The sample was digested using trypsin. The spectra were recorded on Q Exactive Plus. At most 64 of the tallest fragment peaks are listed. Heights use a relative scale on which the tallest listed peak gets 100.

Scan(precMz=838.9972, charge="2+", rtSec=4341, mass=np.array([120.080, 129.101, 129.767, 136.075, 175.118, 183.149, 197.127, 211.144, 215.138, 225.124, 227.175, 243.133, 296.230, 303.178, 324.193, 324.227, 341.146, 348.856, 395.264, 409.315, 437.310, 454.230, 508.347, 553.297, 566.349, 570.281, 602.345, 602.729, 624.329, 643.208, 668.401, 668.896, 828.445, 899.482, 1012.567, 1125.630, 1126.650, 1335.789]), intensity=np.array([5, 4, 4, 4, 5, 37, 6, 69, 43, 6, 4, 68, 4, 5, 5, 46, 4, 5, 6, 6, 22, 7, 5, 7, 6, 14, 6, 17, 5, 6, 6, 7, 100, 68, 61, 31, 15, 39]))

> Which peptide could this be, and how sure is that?
ELVPLLLAPENLVEK, probability 99%

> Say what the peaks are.
602.345: y(5), 828.445: y(7), 899.482: y(8), 1012.567: y(9), 1335.789: y(12), 668.401: y(12)++, 243.133: b(2), 129.101: y(1)-H2O, 225.124: b(2)-H2O, 324.193: b(3)-H2O, 215.138: a(2), 183.149: internal PL-CO, 197.127: internal VP, 211.144: internal PL, 227.175: internal LL, 324.227: internal PLL, 341.146: internal PEN, 395.264: internal LLAP, 437.310: internal PLLL, 454.230: internal PENL, 508.347: internal PLLLA, 553.297: internal PENLV

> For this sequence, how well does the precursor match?
The mass error is +2.3 ppm, as the calculated m/z is 838.9953.

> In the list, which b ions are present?
b2.

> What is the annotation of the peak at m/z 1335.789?
The peak at m/z 1335.789 is assigned to y(12), which represents the last 12 residues (PLLLAPENLVEK), charge 1+.